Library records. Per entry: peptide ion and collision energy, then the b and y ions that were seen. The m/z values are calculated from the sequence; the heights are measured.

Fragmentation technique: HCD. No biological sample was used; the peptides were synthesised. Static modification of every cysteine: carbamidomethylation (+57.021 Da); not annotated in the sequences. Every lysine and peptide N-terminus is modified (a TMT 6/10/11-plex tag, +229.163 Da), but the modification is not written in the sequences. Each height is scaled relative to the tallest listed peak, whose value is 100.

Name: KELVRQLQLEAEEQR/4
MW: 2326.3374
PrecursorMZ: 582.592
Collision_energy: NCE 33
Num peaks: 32
175.119 34 y1
294.218 8 b1^2
303.178 100 y2
358.739 17 b2^2
362.246 10 b5^3
404.932 9 b6^3
415.281 7 b3^2
432.220 20 y3
442.627 5 b7^3
464.815 11 b4^2
485.313 35 b8^3
523.008 19 b9^3
542.866 9 b5^2
561.263 10 y4
566.022 78 b10^3
589.701 42 b11^3
632.300 32 y5
632.715 72 b12^3
663.437 4 b7^2
675.730 80 b13^3
718.416 10 b14^3
727.466 17 b8^2
761.342 22 y6
784.008 6 b9^2
806.444 6 y13^2
848.530 14 b10^2
870.966 5 y14^2
874.427 17 y7
884.048 11 b11^2
948.570 13 b12^2
1002.485 4 y8
1013.091 4 b13^2

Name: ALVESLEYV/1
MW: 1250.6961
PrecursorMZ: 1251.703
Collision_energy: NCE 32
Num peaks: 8
301.207 48 b1
414.291 83 b2
513.360 76 b3
642.402 92 b4
729.434 95 b5
842.518 42 b6
971.561 100 b7
1134.624 26 b8

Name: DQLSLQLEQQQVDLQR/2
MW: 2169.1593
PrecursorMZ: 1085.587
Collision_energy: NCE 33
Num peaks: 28
175.119 31 y1
303.178 10 y2
345.197 64 b1
416.262 100 y3
473.256 49 b2
531.289 21 y4
586.340 41 b3
630.357 8 y5
673.372 38 b4
786.456 26 b5
886.474 10 y7
913.492 2 y15^2
914.514 36 b6
1014.533 19 y8
1027.599 19 b7
1143.575 16 y9
1156.641 18 b8
1256.659 14 y10
1284.700 7 b9
1384.718 11 y11
1412.758 4 b10
1497.802 6 y12
1540.817 3 b11
1584.834 11 y13
1639.885 2 b12
1697.918 3 y14
1754.912 3 b13
1825.977 2 y15

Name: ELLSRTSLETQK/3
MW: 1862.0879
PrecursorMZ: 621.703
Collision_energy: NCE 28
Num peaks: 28
252.671 4 y2^2
303.195 6 y3^2
359.213 42 b1
376.276 69 y1
414.761 30 b5^2
424.258 4 y5^2
465.285 4 b6^2
472.297 32 b2
504.334 43 y2
508.801 10 b7^2
565.343 10 b8^2
585.381 43 b3
596.348 4 y8^2
605.382 100 y3
629.864 58 b9^2
639.864 14 y9^2
672.413 20 b4
680.388 12 b10^2
696.406 24 y10^2
734.425 62 y4
744.417 27 b11^2
752.948 73 y11^2
847.509 22 y5
934.541 22 y6
1035.588 27 y7
1258.720 10 b9
1359.768 4 b10
1487.827 4 b11

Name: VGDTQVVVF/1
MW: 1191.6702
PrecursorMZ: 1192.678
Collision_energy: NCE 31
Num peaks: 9
265.155 1 y2
329.239 12 b1
386.260 3 b2
501.287 53 b3
602.335 15 b4
730.393 84 b5
829.462 100 b6
928.530 98 b7
1027.599 50 b8

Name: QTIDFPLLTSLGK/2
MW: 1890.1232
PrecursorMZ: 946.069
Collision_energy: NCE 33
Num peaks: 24
358.229 45 b1
376.276 22 y1
433.297 38 y2
459.276 30 b2
529.345 2 y8^2
546.381 12 y3
572.361 23 b3
633.413 20 y4
687.387 100 b4
734.461 22 y5
834.456 35 b5
847.545 10 y6
931.509 3 b6
960.629 3 y7
1044.593 7 b7
1057.682 32 y8
1157.677 6 b8
1204.750 24 y9
1258.724 3 b9
1319.777 10 y10
1345.756 1 b10
1432.861 3 y11
1458.841 2 b11
1533.909 5 y12

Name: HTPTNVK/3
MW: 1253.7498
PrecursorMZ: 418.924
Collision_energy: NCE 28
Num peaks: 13
234.642 8 b2^2
333.692 32 b4^2
367.229 26 b1
376.276 100 y1
390.714 36 b5^2
394.247 18 y5^2
440.248 17 b6^2
468.277 62 b2
475.344 43 y2
589.387 49 y3
666.377 9 b4
690.435 22 y4
780.420 12 b5

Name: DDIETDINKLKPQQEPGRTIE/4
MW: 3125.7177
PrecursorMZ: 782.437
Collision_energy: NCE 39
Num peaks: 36
148.060 9 y1
261.145 4 y2
345.197 41 b1
460.224 100 b2
518.293 2 y4
573.308 24 b3
575.315 3 y5
577.794 1 y10^2
658.389 28 b11^3
661.398 2 y13^3
672.367 69 y6
699.412 3 y14^3
702.351 23 b4
733.426 5 b13^3
737.107 13 y15^3
751.909 17 b9^2
756.423 7 y11^2
776.112 6 b14^3
801.410 6 y7
803.398 8 b5
808.451 12 b10^2
809.132 2 y17^3
812.965 5 y12^2
819.126 10 b15^3
870.484 3 b17^3
889.841 4 y19^3
918.425 50 b6
922.518 2 b18^3
929.469 6 y8
987.080 3 b11^2
1031.509 6 b7
1057.527 4 y9
1145.552 5 b8
1154.580 50 y10
1511.838 4 y11
1624.922 2 y12